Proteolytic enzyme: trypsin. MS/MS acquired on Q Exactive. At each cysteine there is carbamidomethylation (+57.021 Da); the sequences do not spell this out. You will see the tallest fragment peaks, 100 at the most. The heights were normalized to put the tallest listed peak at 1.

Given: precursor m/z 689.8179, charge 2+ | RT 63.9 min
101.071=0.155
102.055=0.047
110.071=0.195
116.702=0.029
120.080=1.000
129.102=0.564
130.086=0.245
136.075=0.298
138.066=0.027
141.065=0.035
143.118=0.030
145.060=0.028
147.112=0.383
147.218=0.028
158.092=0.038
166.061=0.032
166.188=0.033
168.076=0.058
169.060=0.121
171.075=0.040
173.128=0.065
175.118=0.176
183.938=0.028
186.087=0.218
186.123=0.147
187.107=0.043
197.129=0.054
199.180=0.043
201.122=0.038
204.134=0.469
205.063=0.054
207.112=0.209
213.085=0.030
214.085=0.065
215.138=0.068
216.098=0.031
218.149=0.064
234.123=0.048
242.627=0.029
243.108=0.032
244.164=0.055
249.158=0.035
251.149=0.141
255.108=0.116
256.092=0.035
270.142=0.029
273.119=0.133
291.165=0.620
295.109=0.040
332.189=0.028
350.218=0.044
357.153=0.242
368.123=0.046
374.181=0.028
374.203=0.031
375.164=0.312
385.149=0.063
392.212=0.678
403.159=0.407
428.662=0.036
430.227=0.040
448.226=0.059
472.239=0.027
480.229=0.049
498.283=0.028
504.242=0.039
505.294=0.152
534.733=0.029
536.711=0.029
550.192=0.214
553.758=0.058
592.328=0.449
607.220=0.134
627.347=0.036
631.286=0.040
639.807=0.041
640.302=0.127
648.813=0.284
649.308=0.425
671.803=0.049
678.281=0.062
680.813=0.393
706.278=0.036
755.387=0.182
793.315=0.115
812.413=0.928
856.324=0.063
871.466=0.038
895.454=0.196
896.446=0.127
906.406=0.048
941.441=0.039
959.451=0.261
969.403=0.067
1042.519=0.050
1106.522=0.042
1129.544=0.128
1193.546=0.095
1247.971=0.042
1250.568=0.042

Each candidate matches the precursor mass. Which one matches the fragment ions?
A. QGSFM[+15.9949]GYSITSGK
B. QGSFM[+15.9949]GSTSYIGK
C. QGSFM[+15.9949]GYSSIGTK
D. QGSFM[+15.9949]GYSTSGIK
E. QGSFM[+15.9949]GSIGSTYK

A (QGSFM[+15.9949]GYSITSGK).

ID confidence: confident
Identified fragments:
* 147.112 = y1 +K
* 204.134 = y2 +G
* 291.165 = y3 +S
* 392.212 = y4 +T
* 505.294 = y5 +I
* 592.328 = y6 +S
* 755.387 = y7 +Y
* 812.413 = y8 +G
* 959.451 = y9 +M[+15.9949]
* 480.229 = y9(2+)
* 1106.522 = y10 +F
* 553.758 = y10(2+)
* 1193.546 = y11 +S
* 1250.568 = y12 +G
* 186.087 = b2 +QG
* 273.119 = b3 +S
* 129.102 = y1-H2O
* 130.086 = y1-NH3
* 186.123 = y2-H2O
* 187.107 = y2-NH3
* 374.203 = y4-H2O
* 895.454 = y9-CH4SO
* 941.441 = y9-H2O
* 448.226 = y9-CH4SO(2+)
* 1042.519 = y10-CH4SO
* 1129.544 = y11-CH4SO
* 168.076 = b2-H2O
* 169.060 = b2-NH3
* 255.108 = b3-H2O
* 256.092 = b3-NH3
* 403.159 = b4-NH3
* 550.192 = b5-NH3
* 607.220 = b6-NH3
* 856.324 = b8-H2O
* 969.403 = b9-H2O
* 101.071 = a1
* 158.092 = a2
* 680.813 = parent-H2O(2+)
* 145.060 = int. GS
* 173.128 = int. SI-CO
* 197.129 = int. IT-H2O
* 201.122 = int. SI
* 205.063 = int. M[+15.9949]G
* 215.138 = int. IT
* 295.109 = int. FM[+15.9949]
* 368.123 = int. M[+15.9949]GY
* 120.080 = Imm-F
* 136.075 = Imm-Y